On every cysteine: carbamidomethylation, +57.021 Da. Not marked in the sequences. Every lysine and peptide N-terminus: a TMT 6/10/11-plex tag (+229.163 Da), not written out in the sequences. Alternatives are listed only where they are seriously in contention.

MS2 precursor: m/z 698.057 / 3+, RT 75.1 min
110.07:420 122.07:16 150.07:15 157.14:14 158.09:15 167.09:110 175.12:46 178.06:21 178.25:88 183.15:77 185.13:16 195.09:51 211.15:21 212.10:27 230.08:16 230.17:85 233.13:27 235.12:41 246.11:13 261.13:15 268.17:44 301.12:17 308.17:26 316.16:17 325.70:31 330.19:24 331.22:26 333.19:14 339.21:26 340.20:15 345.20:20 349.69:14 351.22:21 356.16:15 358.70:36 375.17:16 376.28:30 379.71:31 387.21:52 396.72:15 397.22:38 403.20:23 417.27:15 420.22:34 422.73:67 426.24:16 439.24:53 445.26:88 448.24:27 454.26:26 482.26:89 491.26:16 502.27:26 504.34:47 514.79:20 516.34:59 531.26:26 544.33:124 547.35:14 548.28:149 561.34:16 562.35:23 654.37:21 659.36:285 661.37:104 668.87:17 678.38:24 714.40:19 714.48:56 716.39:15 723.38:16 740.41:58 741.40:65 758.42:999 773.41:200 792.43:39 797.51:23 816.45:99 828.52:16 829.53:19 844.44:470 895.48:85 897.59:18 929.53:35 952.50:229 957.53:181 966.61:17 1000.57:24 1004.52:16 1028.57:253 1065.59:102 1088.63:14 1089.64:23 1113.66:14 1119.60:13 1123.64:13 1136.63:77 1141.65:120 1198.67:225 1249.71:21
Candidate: TNVNGGAIALGHPIGASGTR
P(correct): 90%
Mods: only the fixed ones | From protein: Acetyl-CoA acetyltransferase (Dhaf_2857, B8FXG1) | Measured neutral mass: 2091.149 Da | Order not fixed by the main ion series: N4-A7, G18-T19
Peak labels: 175.12 = y1, 333.19 = y3, 420.22 = y4, 491.26 = y5, 548.28 = y6, 661.37 = y7, 758.42 = y8, 379.71 = y8++, 895.48 = y9, 448.24 = y9++, 952.50 = y10, 1065.59 = y11, 1136.63 = y12, 1249.71 = y13, 331.22 = b1, 445.26 = b2, 544.33 = b3, 158.09 = y1-NH3, 316.16 = y3-NH3, 403.20 = y4-NH3, 531.26 = y6-NH3, 740.41 = y8-H2O, 741.40 = y8-NH3, 439.24 = y9-H2O++, 1119.60 = y12-NH3, 1123.64 = b10-NH3, 659.36 = b12-NH3++, 417.27 = a2, 516.34 = a3, 157.14 = internal AI-CO, 167.09 = internal GH-CO, 183.15 = internal PI-CO, 185.13 = internal AI, 195.09 = internal GH, 211.15 = internal PI, 235.12 = internal HP, 246.11 = internal SGT, 268.17 = internal PIG, 308.17 = internal LGH, 339.21 = internal PIGA, 426.24 = internal PIGAS, 110.07 = immonium H, 230.17 = cleaved tag

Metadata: The sample was obtained from Desulfitobacterium hafniense DCB-2. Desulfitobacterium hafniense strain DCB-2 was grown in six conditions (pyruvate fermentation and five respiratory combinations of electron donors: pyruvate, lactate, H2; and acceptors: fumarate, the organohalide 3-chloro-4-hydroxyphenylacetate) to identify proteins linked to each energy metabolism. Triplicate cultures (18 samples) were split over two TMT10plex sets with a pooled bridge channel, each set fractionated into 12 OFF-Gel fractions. Sample details: strain: DCB-2; material: cells; extract: OFF-Gel peptide fraction; fraction: 10. The digest was prepared with trypsin. Acquisition: HCD on Orbitrap Fusion Lumos.